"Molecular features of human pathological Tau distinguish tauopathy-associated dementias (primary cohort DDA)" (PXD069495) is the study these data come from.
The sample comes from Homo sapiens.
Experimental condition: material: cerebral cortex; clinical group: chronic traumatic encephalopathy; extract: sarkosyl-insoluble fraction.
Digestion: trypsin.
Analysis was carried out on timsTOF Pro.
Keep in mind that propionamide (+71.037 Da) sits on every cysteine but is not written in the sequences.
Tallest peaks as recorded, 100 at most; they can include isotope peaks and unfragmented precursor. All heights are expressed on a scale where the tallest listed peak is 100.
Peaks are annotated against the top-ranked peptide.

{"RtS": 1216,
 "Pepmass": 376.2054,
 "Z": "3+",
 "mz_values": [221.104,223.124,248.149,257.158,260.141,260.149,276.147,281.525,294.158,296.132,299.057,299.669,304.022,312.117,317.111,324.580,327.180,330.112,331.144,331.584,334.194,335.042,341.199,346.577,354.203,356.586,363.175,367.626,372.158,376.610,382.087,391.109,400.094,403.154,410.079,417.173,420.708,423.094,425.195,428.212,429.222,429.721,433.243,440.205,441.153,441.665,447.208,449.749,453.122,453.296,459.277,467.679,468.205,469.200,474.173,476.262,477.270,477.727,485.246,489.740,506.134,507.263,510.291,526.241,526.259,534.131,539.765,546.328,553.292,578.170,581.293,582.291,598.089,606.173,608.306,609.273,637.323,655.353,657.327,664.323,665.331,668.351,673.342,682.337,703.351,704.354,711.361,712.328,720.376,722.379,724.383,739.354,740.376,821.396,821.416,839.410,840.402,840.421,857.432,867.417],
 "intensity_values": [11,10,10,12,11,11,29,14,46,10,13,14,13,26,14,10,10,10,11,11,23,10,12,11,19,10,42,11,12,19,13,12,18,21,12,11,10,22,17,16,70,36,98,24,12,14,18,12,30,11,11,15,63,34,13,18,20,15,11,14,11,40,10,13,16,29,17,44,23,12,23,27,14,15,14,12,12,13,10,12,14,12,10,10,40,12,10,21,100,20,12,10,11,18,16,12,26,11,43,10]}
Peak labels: 433.243 = y4, 546.328 = y5, 720.376 = y6, 857.432 = y7, 429.222 = y7++, 507.263 = y9++, 581.293 = b5, 703.351 = y6-NH3, 840.402 = y7-NH3, 420.708 = y7-NH3++, 553.292 = a5, 294.158 = internal GVH, 468.205 = internal GVHC, 429.721 = y7++ isotope, 704.354 = y6-NH3 isotope
Suggested sequence: LGVHCITGQK
ID confidence: fairly confident, 95%
Modifications: only the fixed ones
Formula: C48H83N15O14S
Theoretical neutral mass: 1125.5965 Da
Precursor error: -1.9 ppm
Bonds covered: 5 of 9
Measured neutral mass: 1125.594 Da
Stretches of unproven order: G2-V3, T7-K10